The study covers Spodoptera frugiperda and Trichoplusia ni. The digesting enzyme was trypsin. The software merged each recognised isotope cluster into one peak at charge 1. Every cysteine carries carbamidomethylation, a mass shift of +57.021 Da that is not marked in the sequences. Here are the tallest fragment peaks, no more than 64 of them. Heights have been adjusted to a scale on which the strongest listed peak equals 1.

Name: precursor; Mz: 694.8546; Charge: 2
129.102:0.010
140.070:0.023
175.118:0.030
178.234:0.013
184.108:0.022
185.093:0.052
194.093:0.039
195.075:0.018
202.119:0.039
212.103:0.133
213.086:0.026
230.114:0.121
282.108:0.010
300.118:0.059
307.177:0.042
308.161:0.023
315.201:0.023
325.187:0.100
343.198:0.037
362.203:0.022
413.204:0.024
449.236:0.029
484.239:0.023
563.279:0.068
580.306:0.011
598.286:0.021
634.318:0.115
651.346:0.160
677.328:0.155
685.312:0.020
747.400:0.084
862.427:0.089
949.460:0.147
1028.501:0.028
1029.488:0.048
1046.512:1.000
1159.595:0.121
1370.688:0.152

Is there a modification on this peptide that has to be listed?
No, none.

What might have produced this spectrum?
QTLPSDLANSSQK 99%

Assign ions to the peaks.
m/z 129.102: y1-H2O
m/z 185.093: internal PS
m/z 202.119: a2
m/z 212.103: b2-H2O
m/z 213.086: b2-NH3
m/z 230.114: b2
m/z 282.108: internal PSD-H2O
m/z 300.118: internal PSD
m/z 315.201: a3
m/z 325.187: b3-H2O
m/z 343.198: b3
m/z 362.203: y3
m/z 413.204: internal LPSD
m/z 449.236: y4
m/z 484.239: internal PSDLA
m/z 563.279: y5
m/z 580.306: y11++
m/z 598.286: internal PSDLAN
m/z 634.318: y6
m/z 747.400: y7
m/z 862.427: y8
m/z 949.460: y9
m/z 1028.501: y10-H2O
m/z 1029.488: y10-NH3
m/z 1046.512: y10
m/z 1159.595: y11

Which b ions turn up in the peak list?
b2 and b3.

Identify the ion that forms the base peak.
m/z 1046.512 is labelled y10, which refers to the last 10 residues (PSDLANSSQK), charge 1+.

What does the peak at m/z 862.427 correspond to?
m/z 862.427 is due to y8, that is, the last 8 residues (DLANSSQK), charge 1+.

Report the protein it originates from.
Hemolin (LOC113500009, A0A7E5W7H7, Trichoplusia ni), residues 1274 to 1286.